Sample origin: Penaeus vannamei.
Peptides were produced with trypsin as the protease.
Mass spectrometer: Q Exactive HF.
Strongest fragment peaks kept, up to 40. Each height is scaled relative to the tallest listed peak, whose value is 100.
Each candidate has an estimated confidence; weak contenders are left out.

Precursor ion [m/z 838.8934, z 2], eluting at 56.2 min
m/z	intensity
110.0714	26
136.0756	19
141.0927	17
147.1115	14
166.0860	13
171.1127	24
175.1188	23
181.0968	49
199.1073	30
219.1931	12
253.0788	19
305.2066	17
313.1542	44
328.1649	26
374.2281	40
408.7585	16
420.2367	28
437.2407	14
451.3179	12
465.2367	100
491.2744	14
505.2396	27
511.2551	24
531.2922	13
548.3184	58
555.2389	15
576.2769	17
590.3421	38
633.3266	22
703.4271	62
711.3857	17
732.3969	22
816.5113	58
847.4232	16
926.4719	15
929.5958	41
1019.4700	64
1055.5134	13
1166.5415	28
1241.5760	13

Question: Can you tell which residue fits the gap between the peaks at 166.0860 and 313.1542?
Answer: Observed 147.0682, residue mass 147.0684, matched to phenylalanine (F).

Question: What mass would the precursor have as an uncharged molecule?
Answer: First m/z − 1.00728, then × 2: 1675.772 Da.

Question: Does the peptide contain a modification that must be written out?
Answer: Yes, the peptide carries an iTRAQ 8-plex tag on the N-terminus and carbamidomethylation on C1.

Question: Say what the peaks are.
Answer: 166.0860 -> y1, 313.1542 -> y2, 437.2407 -> a1, 465.2367 -> b1, 511.2551 -> y4, 555.2389 -> int. PAVDGD, 633.3266 -> b3, 732.3969 -> b4, 847.4232 -> b5, 1019.4700 -> b7, 1166.5415 -> b8

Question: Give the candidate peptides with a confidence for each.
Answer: [iTRAQ8plex]-C[Carbamidomethyl]PAVDGDFPTFF (almost certain, 99%)

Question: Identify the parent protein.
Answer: Peritrophin (C7M84_024273, A0A423U1K0), residues 111 to 122 (other genes whose proteins hold it: 1).